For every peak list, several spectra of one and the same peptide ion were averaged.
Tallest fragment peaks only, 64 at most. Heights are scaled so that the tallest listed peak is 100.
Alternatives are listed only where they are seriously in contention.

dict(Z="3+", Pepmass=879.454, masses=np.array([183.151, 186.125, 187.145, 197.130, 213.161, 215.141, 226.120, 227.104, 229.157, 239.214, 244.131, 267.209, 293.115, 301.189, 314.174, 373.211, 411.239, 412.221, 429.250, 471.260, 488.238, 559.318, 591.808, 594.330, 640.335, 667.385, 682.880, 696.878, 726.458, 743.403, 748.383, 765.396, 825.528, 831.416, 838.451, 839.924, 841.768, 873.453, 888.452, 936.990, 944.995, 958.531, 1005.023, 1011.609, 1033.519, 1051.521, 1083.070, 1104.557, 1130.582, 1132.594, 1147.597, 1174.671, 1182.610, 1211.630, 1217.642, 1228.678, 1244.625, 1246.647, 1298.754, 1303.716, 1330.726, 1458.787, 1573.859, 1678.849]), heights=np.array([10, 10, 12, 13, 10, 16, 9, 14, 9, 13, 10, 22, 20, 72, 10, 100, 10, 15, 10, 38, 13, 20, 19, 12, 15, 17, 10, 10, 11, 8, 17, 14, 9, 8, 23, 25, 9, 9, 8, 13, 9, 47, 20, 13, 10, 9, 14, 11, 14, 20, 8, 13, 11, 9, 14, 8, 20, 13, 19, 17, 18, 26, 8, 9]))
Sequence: ITEQGVHFRNPINGDPIFLDPEK (0.99)
Modifications: none; Formula: C119H182N32O36; Explained intensity: 47%; Backbone bonds with an ion: 14 of 22; Source protein: Queuine tRNA-ribosyltransferase (tgt, P0A847); Order not fixed by the main ion series: E3-Q4, G5-V6, F8-N10, G14-D15, F18-L19, P21-K23
Annotation: 187.15 (a2), 197.13 (b2-H2O), 215.14 (b2), 227.10 (int. PE), 373.21 (y3), 471.26 (y8-NH3++), 488.24 (y4), 591.81 (b10++), 640.34 (b11++), 696.88 (b12++), 765.40 (b7), 831.42 (b15-NH3++), 839.92 (b15++), 841.77 (y22+++), 873.45 (parent-H2O+++), 888.45 (b16++), 945.00 (b17++), 958.53 (y8), 1005.02 (y17++), 1083.07 (y19++), 1130.58 (y10), 1132.59 (b20++), 1182.61 (b10), 1211.63 (y21++), 1244.63 (y11), 1678.85 (b15)

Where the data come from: Biological source: Escherichia coli. Fragmented using HCD.